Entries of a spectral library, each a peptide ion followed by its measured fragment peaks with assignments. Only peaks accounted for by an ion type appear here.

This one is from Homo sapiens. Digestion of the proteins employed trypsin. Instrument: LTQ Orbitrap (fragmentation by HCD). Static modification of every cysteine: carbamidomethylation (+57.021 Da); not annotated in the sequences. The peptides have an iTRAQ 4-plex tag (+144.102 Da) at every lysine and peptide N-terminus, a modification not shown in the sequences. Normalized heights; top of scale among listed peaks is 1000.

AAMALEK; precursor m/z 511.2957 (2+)
  145.11,436 intact tag
  188.15,137 a1+
  216.15,208 b1+
  259.19,37 a2+
  274.19,44 y1-NH3+
  287.18,335 b2+
  291.21,1000 y1+
  390.23,185 a3+
  402.25,416 y2-H2O+
  418.22,311 b3+
  420.26,407 y2+
  461.27,30 a4+
  489.26,347 b4+
  502.30,57 parent-H2O++
  502.78,34 parent-NH3++
  533.34,402 y3+
  602.34,88 b5+
  604.38,474 y4+
  731.39,120 b6+
  735.42,201 y5+
  806.46,242 y6+
Estimated probability: 0.90

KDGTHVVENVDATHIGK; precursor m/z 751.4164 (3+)
  110.07,608 imm H
  145.11,212 intact tag
  266.67,46 b2++
  291.21,385 y1+
  348.24,1000 y2+
  405.23,229 b5-H2O++
  414.23,613 b5++
  461.32,717 y3+
  463.77,240 b6++
  513.30,109 b7++
  532.33,330 b2+
  577.82,91 b8++
  598.38,245 y4+
  626.33,71 b9-NH3++
  634.85,254 b9++
  672.39,321 b4-H2O+
  690.40,49 b4+
  699.43,128 y5+
  733.38,51 b11-NH3++
  741.89,127 b11++
  745.75,137 parent-NH3+++
  770.46,123 y6+
  827.46,116 b5+
  885.49,63 y7+
Estimated probability: 0.99